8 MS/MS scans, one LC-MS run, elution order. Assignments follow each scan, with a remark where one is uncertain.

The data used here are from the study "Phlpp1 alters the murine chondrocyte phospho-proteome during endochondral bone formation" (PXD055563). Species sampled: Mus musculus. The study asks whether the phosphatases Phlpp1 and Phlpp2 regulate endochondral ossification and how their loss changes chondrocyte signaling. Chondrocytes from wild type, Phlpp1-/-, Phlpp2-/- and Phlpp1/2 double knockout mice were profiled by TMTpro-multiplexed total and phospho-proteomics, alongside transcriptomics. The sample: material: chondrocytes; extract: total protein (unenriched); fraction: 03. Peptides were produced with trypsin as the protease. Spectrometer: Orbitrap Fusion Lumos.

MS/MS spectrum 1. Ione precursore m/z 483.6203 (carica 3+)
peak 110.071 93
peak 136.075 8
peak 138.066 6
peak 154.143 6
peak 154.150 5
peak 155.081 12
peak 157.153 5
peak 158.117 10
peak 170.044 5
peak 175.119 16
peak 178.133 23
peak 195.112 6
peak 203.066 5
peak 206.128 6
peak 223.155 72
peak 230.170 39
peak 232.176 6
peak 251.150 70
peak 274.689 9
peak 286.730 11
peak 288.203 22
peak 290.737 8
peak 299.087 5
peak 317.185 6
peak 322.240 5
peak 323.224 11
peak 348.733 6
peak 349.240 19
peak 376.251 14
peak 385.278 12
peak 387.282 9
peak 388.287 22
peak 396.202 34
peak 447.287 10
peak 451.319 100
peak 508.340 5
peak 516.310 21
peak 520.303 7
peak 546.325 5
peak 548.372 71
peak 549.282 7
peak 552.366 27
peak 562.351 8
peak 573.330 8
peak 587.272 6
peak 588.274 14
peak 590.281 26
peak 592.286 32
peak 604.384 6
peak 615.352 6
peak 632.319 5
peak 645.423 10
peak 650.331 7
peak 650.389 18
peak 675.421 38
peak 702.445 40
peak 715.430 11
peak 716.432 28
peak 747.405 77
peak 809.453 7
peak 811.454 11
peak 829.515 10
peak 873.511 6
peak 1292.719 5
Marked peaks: y1 +K(+304.21) = 451.319, y2 +P = 548.372, y2++ = 274.689, y3 +P = 645.423, y4 +G = 702.445, b4 = 747.405, b3-NH3 = 615.352, a3 = 604.384
ID: (+304.21)-RGNN(+0.98)GPPK(+304.21) [0.90] / (+304.21)-RGN(+0.98)NGPPK(+304.21) [0.05]
Too few site-determining ions to place the modification firmly.
Elemental formula: C50[13C]14H107N15[15N]4O18; Bond coverage: 4 of 7; Residues whose order the peaks leave open: R1-N4

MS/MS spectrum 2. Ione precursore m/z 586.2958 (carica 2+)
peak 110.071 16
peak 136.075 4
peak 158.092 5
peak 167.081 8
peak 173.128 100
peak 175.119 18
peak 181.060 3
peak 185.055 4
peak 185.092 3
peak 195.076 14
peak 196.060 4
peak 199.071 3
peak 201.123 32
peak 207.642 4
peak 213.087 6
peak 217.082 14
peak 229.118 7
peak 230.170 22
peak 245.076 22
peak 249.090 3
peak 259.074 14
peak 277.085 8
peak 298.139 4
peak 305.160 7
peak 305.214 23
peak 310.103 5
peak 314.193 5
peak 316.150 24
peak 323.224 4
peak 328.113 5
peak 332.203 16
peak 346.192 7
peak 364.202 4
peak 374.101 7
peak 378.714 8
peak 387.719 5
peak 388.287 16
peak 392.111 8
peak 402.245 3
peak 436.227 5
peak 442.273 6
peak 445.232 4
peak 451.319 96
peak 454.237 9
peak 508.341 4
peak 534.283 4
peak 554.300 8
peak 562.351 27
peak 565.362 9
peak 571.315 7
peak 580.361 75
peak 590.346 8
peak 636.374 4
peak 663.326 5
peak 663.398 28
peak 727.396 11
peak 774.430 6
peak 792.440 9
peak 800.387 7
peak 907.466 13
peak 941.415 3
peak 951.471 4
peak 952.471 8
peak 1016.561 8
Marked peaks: y1 +K(+304.21) = 451.319, y2 +E = 580.361, y3 +M(+15.99) = 727.396, b2 +SL = 201.123, b3 +D = 316.150, y2-H2O = 562.351, y3-CH4SO = 663.398, y4-CH4SO = 792.440, y5-CH4SO = 907.466, b3-H2O = 298.139, a2 = 173.128, int(DE-CO) = 217.082, int(LD) = 229.118, int(DE) = 245.076, int(EM(+15.99)-CO) = 249.090, int(EM(+15.99)-H2O) = 259.074, int(EM(+15.99)) = 277.085, int(DEM(+15.99)-H2O) = 374.101, int(DEM(+15.99)) = 392.111, intact tag = 305.214
ID: SLDEM(+15.99)EK(+304.21) [0.98]
Elemental formula: C42[13C]7H83N9[15N]2O19S; Bond coverage: 5 of 6; Residues whose order the peaks leave open: S1-L2

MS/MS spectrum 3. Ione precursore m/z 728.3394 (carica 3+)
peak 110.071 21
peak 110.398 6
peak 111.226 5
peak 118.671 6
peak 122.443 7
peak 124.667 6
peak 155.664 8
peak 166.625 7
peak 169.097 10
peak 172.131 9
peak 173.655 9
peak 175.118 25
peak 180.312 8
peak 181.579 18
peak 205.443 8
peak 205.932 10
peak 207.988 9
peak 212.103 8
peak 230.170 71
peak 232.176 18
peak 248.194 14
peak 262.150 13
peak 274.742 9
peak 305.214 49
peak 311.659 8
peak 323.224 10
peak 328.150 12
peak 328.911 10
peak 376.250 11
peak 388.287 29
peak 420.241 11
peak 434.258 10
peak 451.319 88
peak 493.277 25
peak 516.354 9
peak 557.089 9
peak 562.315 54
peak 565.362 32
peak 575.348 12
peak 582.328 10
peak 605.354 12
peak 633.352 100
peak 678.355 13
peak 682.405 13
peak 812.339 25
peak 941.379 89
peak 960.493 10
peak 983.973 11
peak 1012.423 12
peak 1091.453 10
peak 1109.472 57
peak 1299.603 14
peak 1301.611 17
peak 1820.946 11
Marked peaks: y9 = 941.379, y10 +A = 1012.423, y11 +P = 1109.472, b1 +(+304.21)-A = 376.250, b3 +GE = 562.315, b4 +A = 633.352, b7 +PTE = 960.493, y11-H2O = 1091.453, a4 = 605.354, int(PTE) = 328.150, intact tag = 305.214
ID: (+304.21)-AGEAPTENPAPATEQSSAE and a sodium ion in place of a proton (+21.982 Da), position not fixed by the fragments [0.40]

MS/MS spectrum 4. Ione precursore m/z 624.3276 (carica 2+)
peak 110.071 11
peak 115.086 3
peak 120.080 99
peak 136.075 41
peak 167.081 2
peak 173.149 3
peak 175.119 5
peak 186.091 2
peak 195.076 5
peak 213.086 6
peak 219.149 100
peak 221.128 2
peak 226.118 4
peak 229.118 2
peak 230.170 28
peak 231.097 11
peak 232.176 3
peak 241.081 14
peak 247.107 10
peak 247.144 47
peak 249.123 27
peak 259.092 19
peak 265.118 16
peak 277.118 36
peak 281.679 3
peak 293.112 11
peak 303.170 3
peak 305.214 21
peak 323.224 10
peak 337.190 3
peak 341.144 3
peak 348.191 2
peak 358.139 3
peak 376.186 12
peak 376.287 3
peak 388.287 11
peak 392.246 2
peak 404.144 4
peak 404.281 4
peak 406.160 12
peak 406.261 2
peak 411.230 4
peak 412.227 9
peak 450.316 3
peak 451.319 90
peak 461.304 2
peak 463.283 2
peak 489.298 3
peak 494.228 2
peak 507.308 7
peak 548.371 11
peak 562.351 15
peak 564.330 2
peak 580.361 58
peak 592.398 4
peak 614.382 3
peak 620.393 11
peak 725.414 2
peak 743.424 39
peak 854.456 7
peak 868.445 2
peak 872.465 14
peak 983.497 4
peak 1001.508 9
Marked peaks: y1 +K(+304.21) = 451.319, y2 +E = 580.361, y3 +Y = 743.424, y4 +E = 872.465, y5 +E = 1001.508, b2 +VF = 247.144, b3 +E = 376.186, y2-H2O = 562.351, y3-H2O = 725.414, y4-H2O = 854.456, y5-H2O = 983.497, a2 = 219.149, a3 = 348.191, int(EE-CO) = 231.097, int(EE-H2O) = 241.081, int(FE-CO) = 249.123, int(EE) = 259.092, int(EY-CO) = 265.118, int(FE) = 277.118, int(EY) = 293.112, int(FEE) = 406.160, F immonium = 120.080, Y immonium = 136.075, intact tag = 305.214
ID: VFEEYEK(+304.21) [0.98]
Elemental formula: C52[13C]7H87N9[15N]2O18; Bond coverage: 5 of 6; Residues whose order the peaks leave open: V1-F2

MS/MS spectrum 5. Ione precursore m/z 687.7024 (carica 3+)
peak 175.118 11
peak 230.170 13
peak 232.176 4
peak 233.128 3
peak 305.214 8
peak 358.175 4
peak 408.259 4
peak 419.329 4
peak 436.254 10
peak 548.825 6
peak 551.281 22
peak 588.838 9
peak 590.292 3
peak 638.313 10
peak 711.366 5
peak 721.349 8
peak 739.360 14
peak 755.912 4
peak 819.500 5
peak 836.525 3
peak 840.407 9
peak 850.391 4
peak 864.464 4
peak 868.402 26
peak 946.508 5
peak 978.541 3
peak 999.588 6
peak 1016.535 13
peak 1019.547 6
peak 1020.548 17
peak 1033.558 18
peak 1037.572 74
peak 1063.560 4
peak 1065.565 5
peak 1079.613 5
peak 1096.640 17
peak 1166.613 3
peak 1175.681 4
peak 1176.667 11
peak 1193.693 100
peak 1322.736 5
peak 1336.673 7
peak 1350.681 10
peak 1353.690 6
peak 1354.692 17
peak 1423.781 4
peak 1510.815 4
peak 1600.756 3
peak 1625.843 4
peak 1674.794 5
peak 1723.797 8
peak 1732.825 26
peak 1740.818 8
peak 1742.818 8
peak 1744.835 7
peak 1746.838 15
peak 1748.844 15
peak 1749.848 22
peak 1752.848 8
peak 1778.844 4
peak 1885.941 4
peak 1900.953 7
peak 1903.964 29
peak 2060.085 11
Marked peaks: y4 = 836.525, y5 +Y = 999.588, y6 +P = 1096.640, y6++ = 548.825, y7 +P = 1193.693, y8 +E = 1322.736, y9 +T = 1423.781, y10 +S = 1510.815, y10++ = 755.912, y11 +D = 1625.843, b1 +(+304.21)-M = 436.254, b2 +D = 551.281, b3 +S = 638.313, b4 +T = 739.360, b5 +E = 868.402, y4-NH3 = 819.500, y6-NH3 = 1079.613, y7-H2O = 1175.681, y7-NH3 = 1176.667, y7-NH3++ = 588.838, b4-H2O = 721.349, b5-H2O = 850.391, a1 = 408.259, a4 = 711.366, a5 = 840.407, int(PPY) = 358.175, intact tag = 305.214
ID: (+304.21)-MDSTEPPYSQK(+304.21)R(+14.02) [0.35]

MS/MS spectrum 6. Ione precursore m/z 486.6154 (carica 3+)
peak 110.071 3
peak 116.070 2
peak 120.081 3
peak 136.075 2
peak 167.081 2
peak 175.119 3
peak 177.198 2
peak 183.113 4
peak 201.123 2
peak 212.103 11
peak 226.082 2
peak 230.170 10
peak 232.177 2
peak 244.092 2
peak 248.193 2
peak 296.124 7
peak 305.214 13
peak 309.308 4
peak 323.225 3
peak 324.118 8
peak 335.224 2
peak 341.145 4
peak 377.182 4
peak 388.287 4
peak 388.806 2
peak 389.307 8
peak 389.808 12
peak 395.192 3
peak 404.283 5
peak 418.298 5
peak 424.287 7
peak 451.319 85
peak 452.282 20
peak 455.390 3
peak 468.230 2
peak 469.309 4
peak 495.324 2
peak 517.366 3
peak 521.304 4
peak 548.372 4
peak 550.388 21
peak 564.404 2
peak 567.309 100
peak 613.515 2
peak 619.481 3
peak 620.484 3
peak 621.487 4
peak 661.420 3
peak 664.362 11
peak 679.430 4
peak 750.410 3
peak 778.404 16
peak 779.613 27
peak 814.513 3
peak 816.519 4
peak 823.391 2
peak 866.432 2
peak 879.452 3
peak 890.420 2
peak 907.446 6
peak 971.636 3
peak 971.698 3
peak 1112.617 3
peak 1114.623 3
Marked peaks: y1 +K(+304.21) = 451.319, y2 +V = 550.388, y3 +E = 679.430, b1 +(+304.21)-F = 452.282, b2 +D = 567.309, b3 +P = 664.362, b4 +N = 778.404, b5 +E = 907.446, y3-H2O = 661.420, b5-NH3 = 890.420, a1 = 424.287, a4 = 750.410, a5 = 879.452, int(PN) = 212.103, int(NE-H2O) = 226.082, int(NE) = 244.092, int(PNE) = 341.145, F immonium = 120.081, intact tag = 305.214
ID: (+304.21)-FDPNEVK(+304.21) picked at isotope +1 [0.99]
Elemental formula: C54[13C]14H107N11[15N]4O19; Bond coverage: 6 of 6; Residues whose order the peaks leave open: none

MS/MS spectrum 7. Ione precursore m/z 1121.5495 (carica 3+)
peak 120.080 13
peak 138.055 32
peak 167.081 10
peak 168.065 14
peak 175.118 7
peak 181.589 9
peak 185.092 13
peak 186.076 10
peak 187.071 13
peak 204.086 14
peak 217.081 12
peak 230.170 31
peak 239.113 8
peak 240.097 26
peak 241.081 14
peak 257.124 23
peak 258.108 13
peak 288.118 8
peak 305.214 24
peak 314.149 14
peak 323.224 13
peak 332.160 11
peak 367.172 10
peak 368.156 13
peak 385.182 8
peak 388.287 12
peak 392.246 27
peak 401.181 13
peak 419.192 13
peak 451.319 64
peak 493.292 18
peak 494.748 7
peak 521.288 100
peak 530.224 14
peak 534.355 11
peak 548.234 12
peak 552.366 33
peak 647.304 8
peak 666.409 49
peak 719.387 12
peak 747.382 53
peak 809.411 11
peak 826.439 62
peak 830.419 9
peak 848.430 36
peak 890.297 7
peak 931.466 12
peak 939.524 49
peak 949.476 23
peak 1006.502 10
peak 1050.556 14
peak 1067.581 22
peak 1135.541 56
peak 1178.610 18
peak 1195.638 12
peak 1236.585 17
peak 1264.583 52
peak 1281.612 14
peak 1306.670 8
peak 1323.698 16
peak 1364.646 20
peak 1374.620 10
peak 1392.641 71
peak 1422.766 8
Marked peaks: y1 +K(+304.21) = 451.319, y2 +T = 552.366, y3 +N = 666.409, y4 +C(+57.02) = 826.439, y5 +L = 939.524, y6 +Q = 1067.581, y7 +Q = 1195.638, y8 +Q = 1323.698, y9 +V = 1422.766, b1 +(+304.21)-S = 392.246, b2 +E = 521.288, b4 +PE = 747.382, b5 +T = 848.430, b6 +T = 949.476, b7 +G = 1006.502, b8 +E = 1135.541, b9 +E = 1264.583, b10 +Q = 1392.641, y2-H2O = 534.355, y4-NH3 = 809.411, y6-NH3 = 1050.556, y7-NH3 = 1178.610, y8-NH3 = 1306.670, b5-H2O = 830.419, b6-H2O = 931.466, b10-H2O = 1374.620, a2 = 493.292, a4 = 719.387, a9 = 1236.585, a10 = 1364.646, int(PS-H2O) = 167.081, int(PS) = 185.092, int(GE) = 187.071, int(SE) = 217.081, int(EQ-H2O) = 240.097, int(QQ) = 257.124, int(EQ) = 258.108, int(TGE) = 288.118, int(PSF-H2O) = 314.149, int(PSF) = 332.160, int(QQQ) = 385.182, int(PSFS) = 419.192, int(PSFSE) = 548.234, int(PSFSEV) = 647.304, F immonium = 120.080, intact tag = 305.214
ID: (+304.21)-SEPETTGEEQPSFSEVQQQLC(+57.02)NTK(+304.21) picked at isotope +1 [0.99]
Elemental formula: C129[13C]14H227N33[15N]4O53S; Bond coverage: 18 of 23; Residues whose order the peaks leave open: P3-E4, P11-E15

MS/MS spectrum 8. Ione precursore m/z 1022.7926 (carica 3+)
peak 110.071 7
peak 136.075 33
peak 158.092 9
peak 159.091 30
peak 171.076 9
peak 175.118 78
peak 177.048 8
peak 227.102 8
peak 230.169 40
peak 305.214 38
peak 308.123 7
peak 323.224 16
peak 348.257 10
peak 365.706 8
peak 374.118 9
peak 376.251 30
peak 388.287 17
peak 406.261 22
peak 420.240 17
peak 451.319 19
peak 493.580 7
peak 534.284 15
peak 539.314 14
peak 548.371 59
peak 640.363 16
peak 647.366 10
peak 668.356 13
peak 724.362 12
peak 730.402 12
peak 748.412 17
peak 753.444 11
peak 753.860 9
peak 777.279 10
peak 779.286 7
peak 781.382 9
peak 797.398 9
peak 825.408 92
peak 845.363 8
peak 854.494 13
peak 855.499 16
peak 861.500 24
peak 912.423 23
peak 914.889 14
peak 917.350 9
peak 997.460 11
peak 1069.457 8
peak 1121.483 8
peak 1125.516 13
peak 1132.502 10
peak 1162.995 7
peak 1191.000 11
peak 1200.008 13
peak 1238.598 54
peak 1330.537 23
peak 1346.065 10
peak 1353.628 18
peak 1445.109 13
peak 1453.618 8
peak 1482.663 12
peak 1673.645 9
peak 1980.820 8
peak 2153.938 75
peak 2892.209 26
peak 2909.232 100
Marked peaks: y1 +R = 175.118, y6 = 724.362, y7 +T = 825.408, y9 +GD = 997.460, y10 +Q = 1125.516, y11 +I = 1238.598, y12 +D = 1353.628, y13 +E = 1482.663, y21++ = 1200.008, y23++ +YE = 1346.065, b1 +(+304.21)-A = 376.251, b2 +Y = 539.314, b3 +E = 668.356, b4 +E = 797.398, b5 +D = 912.423, b7 +YG = 1132.502, y1-NH3 = 158.092, y19-NH3++ = 1069.457, y21-H2O++ = 1191.000, a1 = 348.257, a3 = 640.363, int(YGS) = 308.123, int(EED) = 374.118, Y immonium = 136.075, intact tag = 305.214
ID: (+304.21)-AYEEDYGSTLEEDIQGDTSGYLER and a sodium ion in place of a proton (+21.982 Da), position not fixed by the fragments [0.90]